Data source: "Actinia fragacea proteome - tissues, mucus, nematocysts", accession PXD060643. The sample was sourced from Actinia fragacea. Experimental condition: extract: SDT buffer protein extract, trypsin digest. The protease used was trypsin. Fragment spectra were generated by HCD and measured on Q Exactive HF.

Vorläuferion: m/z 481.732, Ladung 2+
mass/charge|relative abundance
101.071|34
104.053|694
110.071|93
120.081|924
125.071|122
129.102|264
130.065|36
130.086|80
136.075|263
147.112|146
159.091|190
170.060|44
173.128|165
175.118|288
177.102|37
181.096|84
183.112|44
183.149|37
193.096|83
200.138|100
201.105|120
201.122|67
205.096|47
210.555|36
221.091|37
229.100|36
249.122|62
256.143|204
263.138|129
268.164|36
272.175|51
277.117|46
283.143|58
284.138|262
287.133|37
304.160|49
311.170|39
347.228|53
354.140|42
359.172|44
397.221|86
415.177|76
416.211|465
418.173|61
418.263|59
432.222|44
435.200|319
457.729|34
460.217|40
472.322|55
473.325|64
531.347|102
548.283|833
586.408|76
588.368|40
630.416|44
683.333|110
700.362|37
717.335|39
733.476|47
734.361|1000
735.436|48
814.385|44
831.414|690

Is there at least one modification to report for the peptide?
No, none to report.

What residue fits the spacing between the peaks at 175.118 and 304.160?
That is a gap of 129.042, so it matches glutamate (E) (residue mass 129.043).

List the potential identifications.
  MPWLMER (99%)

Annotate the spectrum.
104.053 is imm M; 159.091 is imm W; 175.118 is y1; 201.105 is a2; 229.100 is b2; 256.143 is internal-PW-CO; 284.138 is internal-PW; 287.133 is y2-NH3; 304.160 is y2; 359.172 is y5-NH3²⁺; 397.221 is internal-PWL; 415.177 is b3; 416.211 is y6²⁺; 418.173 is y3-NH3; 435.200 is y3; 548.283 is y4; 717.335 is y5-NH3; 734.361 is y5; 814.385 is y6-NH3; 831.414 is y6

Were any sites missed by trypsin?
No.

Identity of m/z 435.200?
m/z: 435.200 | Ion: y3 | Description: the last 3 residues (MER), charge 1+

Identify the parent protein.
Radial spoke head protein 3 homolog (LOC116304404, A0A6P8ISN2, Actinia tenebrosa), residues 291 to 297.

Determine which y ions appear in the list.
y1, y2, y3, y4, y5 and y6.